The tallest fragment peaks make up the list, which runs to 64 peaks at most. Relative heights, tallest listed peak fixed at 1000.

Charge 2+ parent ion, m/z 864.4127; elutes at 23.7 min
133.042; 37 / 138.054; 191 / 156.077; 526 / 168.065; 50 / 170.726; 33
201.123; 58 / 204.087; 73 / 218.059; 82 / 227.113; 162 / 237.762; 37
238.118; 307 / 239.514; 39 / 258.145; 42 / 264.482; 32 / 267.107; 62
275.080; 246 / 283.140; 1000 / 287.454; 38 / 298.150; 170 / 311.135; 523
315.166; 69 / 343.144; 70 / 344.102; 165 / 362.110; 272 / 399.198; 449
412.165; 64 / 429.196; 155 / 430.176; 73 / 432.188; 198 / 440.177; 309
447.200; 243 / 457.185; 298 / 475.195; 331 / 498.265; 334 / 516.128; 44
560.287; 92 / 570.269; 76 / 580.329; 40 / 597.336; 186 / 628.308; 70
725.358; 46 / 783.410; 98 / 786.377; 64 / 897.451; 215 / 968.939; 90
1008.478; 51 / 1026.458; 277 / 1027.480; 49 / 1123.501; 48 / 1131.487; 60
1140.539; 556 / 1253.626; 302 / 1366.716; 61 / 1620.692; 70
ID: C[+57.0215]GGSLINENWVVTAAH
How sure: very high, 99%
Competing matches: none in contention
Modified residues: carbamidomethylation on C1; Monoisotopic mass: 1726.8097 Da; Error: +0.7 ppm; Share of listed intensity explained: 55%; Cleavages seen: 13 of 15; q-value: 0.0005; Cleavage: one end was not made by the enzyme; Order not fixed by the main ion series: C1-G2, N7-E8
Annotated peaks: 133.042: a1, 156.077: y1, 201.123: internal SL, 218.059: b2, 227.113: y2, 258.145: internal GSL, 275.080: b3, 298.150: y3, 315.166: internal GGSL, 344.102: b4-H2O, 362.110: b4, 399.198: y4, 447.200: a5, 457.185: b5-H2O, 475.195: b5, 498.265: y5, 570.269: b6-H2O, 597.336: y6, 783.410: y7, 897.451: y8, 1008.478: y9-H2O, 1131.487: b10, 1140.539: y10, 1253.626: y11, 1366.716: y12

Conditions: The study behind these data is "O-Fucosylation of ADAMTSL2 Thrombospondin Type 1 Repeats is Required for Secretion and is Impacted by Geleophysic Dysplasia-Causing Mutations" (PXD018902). Organism of origin: Mus musculus. The proteins underwent chymotrypsin digestion. The measurements used Q Exactive as the mass spectrometer and HCD for fragmentation.